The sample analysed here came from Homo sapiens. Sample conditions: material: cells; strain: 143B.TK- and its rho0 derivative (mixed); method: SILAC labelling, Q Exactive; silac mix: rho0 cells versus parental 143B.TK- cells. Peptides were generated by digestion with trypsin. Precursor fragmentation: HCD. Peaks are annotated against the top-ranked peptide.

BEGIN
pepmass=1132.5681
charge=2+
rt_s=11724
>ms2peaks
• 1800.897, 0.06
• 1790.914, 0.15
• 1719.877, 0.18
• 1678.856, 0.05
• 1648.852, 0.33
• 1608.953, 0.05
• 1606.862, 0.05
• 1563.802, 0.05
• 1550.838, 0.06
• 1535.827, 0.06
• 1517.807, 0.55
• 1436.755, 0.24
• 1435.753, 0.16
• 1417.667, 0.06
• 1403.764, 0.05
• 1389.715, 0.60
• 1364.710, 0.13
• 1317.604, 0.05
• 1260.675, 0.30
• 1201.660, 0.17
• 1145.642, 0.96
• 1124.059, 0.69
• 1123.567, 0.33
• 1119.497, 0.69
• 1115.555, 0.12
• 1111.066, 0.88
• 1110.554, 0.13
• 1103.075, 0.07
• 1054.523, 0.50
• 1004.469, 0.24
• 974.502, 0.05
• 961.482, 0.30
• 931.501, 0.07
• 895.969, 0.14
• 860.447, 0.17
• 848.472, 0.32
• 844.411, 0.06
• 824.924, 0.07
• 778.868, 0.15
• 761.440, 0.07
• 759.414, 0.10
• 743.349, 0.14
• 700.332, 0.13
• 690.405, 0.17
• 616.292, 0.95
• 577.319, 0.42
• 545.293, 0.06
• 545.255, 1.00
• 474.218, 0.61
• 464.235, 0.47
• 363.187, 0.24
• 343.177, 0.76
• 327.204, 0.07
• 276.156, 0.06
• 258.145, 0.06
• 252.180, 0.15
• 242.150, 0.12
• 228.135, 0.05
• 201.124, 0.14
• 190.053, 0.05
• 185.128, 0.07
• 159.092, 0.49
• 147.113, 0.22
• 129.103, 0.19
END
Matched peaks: y1 = 147.113; y2 = 276.156; y3 = 363.187; y4 = 464.235; y5 = 577.319; y6 = 690.405; y7 = 761.440; y8 = 848.472; y11 = 1145.642; y12 = 1260.675; y13 = 1389.715; y14 = 1517.807; y14++ = 759.414; y15 = 1648.852; y15++ = 824.924; y16 = 1719.877; y16++ = 860.447; y17 = 1790.914; y17++ = 895.969; y18++ = 961.482; y19++ = 1054.523; b2 = 343.177; b3 = 474.218; b4 = 545.255; b5 = 616.292; b8 = 1004.469; b9 = 1119.497; b11 = 1317.604; b15++ = 844.411; b16 = 1800.897; y2-H2O = 258.145; b13-H2O++ = 743.349; b14-H2O++ = 778.868; a1 = 129.103; precursor-H2O++ = 1123.567; precursor-NH3++ = 1124.059; int AL = 185.128; int TV = 201.124; imm W = 159.092
Possible sequences:
1. (+43.01)-LWMAAMKEDPTVSALLTSEK (confident, 99%)
Modifications: carbamylation on the N-terminus | Theoretical neutral mass: 2263.1228 Da | Precursor error: -0.5 ppm | Share of listed intensity explained: 81% | Protein: Glutathione S-transferase omega-1 (GSTO1, P78417) | Location: 201-220 | Species: Homo sapiens | Observed mass: 2263.122 Da